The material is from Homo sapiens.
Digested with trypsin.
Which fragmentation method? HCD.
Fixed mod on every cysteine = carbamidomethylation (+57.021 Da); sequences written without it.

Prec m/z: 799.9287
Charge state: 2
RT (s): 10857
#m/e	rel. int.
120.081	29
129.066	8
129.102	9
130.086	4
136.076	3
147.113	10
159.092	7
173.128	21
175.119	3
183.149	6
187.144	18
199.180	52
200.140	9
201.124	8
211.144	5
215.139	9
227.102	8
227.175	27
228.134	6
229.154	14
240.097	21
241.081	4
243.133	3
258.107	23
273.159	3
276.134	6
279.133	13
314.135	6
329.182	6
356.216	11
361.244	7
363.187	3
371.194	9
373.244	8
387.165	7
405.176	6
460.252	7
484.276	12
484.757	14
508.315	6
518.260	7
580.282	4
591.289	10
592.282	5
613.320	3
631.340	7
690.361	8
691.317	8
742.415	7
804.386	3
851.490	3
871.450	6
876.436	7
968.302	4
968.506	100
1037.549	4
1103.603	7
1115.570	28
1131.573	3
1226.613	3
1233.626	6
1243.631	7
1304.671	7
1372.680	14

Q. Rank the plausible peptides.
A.
1) LIEQFPESFFTIK (0.99)

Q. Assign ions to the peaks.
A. 147.11 (y1); 361.24 (y3); 508.32 (y4); 742.42 (y6); 871.45 (y7); 968.51 (y8); 484.76 (y8²⁺); 1115.57 (y9); 1243.63 (y10); 1372.68 (y11); 227.18 (b2); 356.22 (b3); 484.28 (b4); 631.34 (b5); 129.10 (y1-H2O); 130.09 (y1-NH3); 1226.61 (y10-NH3); 613.32 (y10-H2O²⁺); 199.18 (a2); 187.14 (TI-CO internal); 215.14 (TI internal); 227.10 (PE internal); 240.10 (EQ-H2O internal); 243.13 (IE internal); 258.11 (EQ internal); 276.13 (QF internal); 314.14 (PES internal); 371.19 (IEQ internal); 387.17 (EQF-H2O internal); 405.18 (EQF internal); 518.26 (IEQF internal); 120.08 (immonium F)
Another precursor seems to contribute: TVQVVPHITDAVQEWVMNQAK, 3+, precursor 798.41. Ions: 201.12 (b2); 329.18 (b3); 460.25 (y4); 591.29 (y5); 690.36 (y6); 876.44 (y7)